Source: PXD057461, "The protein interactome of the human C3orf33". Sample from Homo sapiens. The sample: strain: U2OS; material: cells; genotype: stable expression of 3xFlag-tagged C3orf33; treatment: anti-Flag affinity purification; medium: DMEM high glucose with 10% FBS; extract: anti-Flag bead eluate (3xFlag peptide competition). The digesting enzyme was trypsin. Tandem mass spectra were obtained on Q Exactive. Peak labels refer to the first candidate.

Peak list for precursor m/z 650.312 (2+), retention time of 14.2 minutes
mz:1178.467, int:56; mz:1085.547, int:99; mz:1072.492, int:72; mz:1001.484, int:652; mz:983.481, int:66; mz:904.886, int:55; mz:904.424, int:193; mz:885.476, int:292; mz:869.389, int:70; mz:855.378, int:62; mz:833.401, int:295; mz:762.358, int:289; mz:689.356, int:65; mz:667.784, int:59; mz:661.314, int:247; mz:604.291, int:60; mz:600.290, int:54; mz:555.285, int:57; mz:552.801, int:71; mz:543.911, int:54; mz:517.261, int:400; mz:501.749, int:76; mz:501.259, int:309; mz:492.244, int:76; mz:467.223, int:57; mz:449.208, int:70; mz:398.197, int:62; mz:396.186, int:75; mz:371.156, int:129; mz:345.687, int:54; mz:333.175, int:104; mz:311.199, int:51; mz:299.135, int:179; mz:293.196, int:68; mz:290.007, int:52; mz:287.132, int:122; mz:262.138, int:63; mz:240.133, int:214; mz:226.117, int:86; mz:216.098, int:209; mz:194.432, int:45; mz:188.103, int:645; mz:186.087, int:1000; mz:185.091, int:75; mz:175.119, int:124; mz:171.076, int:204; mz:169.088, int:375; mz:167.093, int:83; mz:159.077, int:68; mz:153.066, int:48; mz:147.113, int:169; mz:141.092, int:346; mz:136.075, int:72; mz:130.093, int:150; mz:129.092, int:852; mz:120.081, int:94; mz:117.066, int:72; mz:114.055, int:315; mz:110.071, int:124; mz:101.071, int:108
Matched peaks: 101.071 is imm. Q, 114.055 is b1, 147.113 is y1, 153.066 is b2-H2O, 171.076 is b2, 240.133 is internal-PAA, 262.138 is y2, 299.135 is b3, 333.175 is y3, 371.156 is internal-PSAD, 396.186 is b4, 449.208 is b5-H2O, 467.223 is b5, 492.244 is y11-H2O 2+, 517.261 is y5, 604.291 is y6, 661.314 is y7, 762.358 is y8, 833.401 is y9, 904.424 is y10, 983.481 is y11-H2O, 1001.484 is y11
Candidates:
1. (+42.01)-AGQPAATGSPSADK, high, 99%
Calculated mass: 1298.6103 Da; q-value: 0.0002; Protein: Protein C3orf33 (C3orf33, Q6P1S2); Protein's organism: Homo sapiens; Observed mass: 1298.609 Da; Order not shown by the fragments: P10-S11